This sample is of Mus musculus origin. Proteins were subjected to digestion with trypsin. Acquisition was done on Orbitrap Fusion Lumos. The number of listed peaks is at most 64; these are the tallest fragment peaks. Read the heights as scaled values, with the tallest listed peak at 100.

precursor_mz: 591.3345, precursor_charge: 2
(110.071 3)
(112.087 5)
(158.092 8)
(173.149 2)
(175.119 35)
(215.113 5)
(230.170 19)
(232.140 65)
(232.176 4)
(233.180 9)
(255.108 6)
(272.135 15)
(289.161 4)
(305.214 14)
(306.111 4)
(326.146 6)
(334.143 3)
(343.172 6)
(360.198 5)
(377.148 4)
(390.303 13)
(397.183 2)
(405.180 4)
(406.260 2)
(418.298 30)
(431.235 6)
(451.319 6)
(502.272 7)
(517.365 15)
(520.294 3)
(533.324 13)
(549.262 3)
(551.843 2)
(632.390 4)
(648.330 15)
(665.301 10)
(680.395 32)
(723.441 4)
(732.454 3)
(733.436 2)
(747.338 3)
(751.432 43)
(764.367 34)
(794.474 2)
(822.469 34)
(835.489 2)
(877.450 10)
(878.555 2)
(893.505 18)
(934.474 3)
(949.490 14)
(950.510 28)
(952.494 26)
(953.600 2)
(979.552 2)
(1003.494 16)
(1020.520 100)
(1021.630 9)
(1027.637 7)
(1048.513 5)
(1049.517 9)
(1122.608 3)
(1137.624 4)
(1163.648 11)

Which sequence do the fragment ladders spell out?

Taking the precursor at m/z 591.3345 with its charge of 2+, we get a neutral mass of 1180.654 Da.

y ions: C-terminus first, starting mass water plus a proton (19.018):
y1 175.119: +156.101 = R
y2 289.161: +114.042 = N
y3 360.198: +71.037 = A
y4 431.235: +71.037 = A
y5 502.272: +71.037 = A
y6 665.301: +163.029 = M(+31.99)
y7 764.367: +99.066 = V
The last y ion falls 417.29 short of MH+, which corresponds to L/I with the terminal +304.21

b ladder, read from the N-terminal end, beginning with a proton (1.007):
b1 418.298: +417.291 = L/I with the terminal +304.21
b2 517.365: +99.067 = V
b3 680.395: +163.030 = M(+31.99)
b4 751.432: +71.037 = A
b5 822.469: +71.037 = A
b6 893.505: +71.036 = A
What remains between the final b ion and the whole peptide (MH+, less water)? 270.15 = a gap that fits N + R (order open)

Match = (+304.21)-LVM(+31.99)AAANR, mass (calc.) = 1180.656 Da. The mass differences alone cannot distinguish L from I.

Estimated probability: 90%
Assigned peaks:
* 175.12 = y1 +R
* 289.16 = y2 +N
* 360.20 = y3 +A
* 431.24 = y4 +A
* 502.27 = y5 +A
* 665.30 = y6 +M(+31.99)
* 764.37 = y7 +V
* 418.30 = b1 +(+304.21)-L
* 517.37 = b2 +V
* 680.40 = b3 +M(+31.99)
* 751.43 = b4 +A
* 822.47 = b5 +A
* 893.51 = b6 +A
* 158.09 = y1-NH3
* 272.14 = y2-NH3
* 343.17 = y3-NH3
* 747.34 = y7-NH3
* 390.30 = a1
* 723.44 = a4
* 794.47 = a5
* 306.11 = int. M(+31.99)AA
* 334.14 = int. VM(+31.99)A
* 377.15 = int. M(+31.99)AAA
* 405.18 = int. VM(+31.99)AA
* 112.09 = imm(R-NH3)
* 305.21 = cleaved tag